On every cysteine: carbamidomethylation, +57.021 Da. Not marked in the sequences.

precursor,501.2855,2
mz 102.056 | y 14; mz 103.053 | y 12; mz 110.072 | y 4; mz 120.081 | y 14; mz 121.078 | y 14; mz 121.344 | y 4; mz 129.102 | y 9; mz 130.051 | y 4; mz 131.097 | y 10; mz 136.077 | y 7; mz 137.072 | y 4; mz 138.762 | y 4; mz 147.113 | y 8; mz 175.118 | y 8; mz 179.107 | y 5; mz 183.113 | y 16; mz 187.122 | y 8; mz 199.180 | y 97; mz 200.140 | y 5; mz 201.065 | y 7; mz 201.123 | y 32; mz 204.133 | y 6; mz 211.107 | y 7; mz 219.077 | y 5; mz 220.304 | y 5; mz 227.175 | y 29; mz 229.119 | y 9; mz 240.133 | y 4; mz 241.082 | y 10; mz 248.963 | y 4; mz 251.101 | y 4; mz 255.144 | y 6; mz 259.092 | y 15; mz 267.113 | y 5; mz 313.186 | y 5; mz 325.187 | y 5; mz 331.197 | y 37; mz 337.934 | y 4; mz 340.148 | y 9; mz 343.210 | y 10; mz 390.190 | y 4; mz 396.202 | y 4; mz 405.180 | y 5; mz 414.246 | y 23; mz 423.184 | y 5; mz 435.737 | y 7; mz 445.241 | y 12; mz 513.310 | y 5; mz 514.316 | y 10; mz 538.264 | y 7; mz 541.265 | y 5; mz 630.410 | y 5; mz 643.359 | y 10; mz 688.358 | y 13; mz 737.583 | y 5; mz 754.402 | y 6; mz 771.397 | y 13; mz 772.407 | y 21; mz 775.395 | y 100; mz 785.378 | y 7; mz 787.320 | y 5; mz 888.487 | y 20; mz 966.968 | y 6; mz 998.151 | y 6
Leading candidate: ILSGSVNPSK
Reliability: near certain
Runners-up: none close
Explained intensity: 50%
Bonds covered: 6 of 9
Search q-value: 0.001
Species: Physcomitrium patens
Measured neutral mass: 1000.556 Da
Order taken from the database: G4-V6, P8-S9
Peak assignments: 129.102 is y1-H2O, 147.113 is y1, 183.113 is int LS-H2O, 199.180 is a2, 201.123 is int LS, 227.175 is b2, 313.186 is y3-H2O, 331.197 is y3, 435.737 is y9-H2O^2, 445.241 is y4, 688.358 is y7, 775.395 is y8, 888.487 is y9

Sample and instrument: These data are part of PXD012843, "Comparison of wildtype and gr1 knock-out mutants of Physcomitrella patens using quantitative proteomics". Sampled organism(s): Physcomitrium patens. Digestion protease: trypsin. Instrument: Q Exactive, HCD.